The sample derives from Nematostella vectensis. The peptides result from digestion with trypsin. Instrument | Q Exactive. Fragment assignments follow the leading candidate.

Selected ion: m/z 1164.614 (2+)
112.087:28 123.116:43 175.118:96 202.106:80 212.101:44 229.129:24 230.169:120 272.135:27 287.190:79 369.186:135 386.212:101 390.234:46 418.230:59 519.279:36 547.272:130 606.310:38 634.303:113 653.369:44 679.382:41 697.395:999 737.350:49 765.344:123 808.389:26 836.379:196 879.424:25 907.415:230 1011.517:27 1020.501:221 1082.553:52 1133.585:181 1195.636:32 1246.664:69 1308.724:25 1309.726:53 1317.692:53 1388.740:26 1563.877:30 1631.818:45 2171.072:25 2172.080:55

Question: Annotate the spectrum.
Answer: {"112.087": "R-NH3 immonium", "175.118": "y1", "212.101": "internal-PN", "230.169": "whole tag", "272.135": "y2-NH3", "287.190": "b1", "369.186": "y3-NH3", "386.212": "y3", "390.234": "a2", "418.230": "b2", "519.279": "a3", "547.272": "b3", "606.310": "a4", "634.303": "b4", "679.382": "y6-H2O", "697.395": "y6", "737.350": "a5", "765.344": "b5", "808.389": "a6", "836.379": "b6", "879.424": "a7", "907.415": "b7", "1011.517": "y10", "1020.501": "b8", "1082.553": "y11", "1133.585": "b9", "1195.636": "y12", "1246.664": "b10", "1308.724": "y13", "1317.692": "b11", "1388.740": "b12", "1563.877": "y16", "1631.818": "b15"}

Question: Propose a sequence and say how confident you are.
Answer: (tmt)-GMESMAALLLAAGADPTLPNR
Probability: 0.99